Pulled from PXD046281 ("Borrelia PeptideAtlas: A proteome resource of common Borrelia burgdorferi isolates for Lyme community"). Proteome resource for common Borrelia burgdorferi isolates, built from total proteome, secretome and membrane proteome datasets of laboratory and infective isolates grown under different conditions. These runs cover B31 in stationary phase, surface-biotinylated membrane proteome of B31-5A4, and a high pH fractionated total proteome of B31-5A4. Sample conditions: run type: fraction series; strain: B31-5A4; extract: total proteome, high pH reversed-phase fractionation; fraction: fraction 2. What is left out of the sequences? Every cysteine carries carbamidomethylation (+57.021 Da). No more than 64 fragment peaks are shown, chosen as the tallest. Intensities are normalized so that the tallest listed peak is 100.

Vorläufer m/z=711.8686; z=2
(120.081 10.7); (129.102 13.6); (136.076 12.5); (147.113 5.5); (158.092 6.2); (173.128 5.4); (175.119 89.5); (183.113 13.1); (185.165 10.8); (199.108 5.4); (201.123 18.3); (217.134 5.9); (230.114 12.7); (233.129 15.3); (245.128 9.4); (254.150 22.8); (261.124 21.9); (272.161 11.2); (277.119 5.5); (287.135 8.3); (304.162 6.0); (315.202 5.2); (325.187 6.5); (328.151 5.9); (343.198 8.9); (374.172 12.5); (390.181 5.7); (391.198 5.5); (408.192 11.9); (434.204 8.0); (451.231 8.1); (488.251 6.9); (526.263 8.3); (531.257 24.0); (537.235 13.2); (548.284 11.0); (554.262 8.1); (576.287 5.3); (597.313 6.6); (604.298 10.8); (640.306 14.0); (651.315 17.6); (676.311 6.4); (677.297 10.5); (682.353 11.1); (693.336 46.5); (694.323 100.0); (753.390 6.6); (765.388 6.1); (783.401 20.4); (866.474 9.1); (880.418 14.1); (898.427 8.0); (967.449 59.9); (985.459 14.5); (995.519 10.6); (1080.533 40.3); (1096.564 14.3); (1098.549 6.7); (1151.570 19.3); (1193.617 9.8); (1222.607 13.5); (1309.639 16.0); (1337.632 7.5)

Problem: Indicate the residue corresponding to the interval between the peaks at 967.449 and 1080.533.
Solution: Delta = 113.084; match: leucine or isoleucine (L/I) (residue mass 113.084).

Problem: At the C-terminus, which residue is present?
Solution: The residue is proline (P).

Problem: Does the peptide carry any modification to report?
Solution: Yes; phosphorylation on T4 and deamidation on N6.

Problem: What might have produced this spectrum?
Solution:
  TQLT(ph)KN(deam)ISLNIP (confidence 90%)

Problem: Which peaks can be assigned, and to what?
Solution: 1193.617 [y10+]; 597.313 [y10++]; 230.114 [b2+ +TQ]; 343.198 [b3+ +L]; 880.418 [b7+]; 967.449 [b8+ +S]; 1080.533 [b9+ +L]; 325.187 [b3-H2O+]; 315.202 [a3+]

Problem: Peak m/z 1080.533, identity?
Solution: Peak m/z 1080.533 -> b9+: the first 9 residues (TQLTKNISL), charge 1+.

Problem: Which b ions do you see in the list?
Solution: b2, b3, b7, b8 and b9.

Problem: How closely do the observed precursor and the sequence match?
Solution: Referenced to the computed m/z of 711.8656, the error is +4.2 ppm.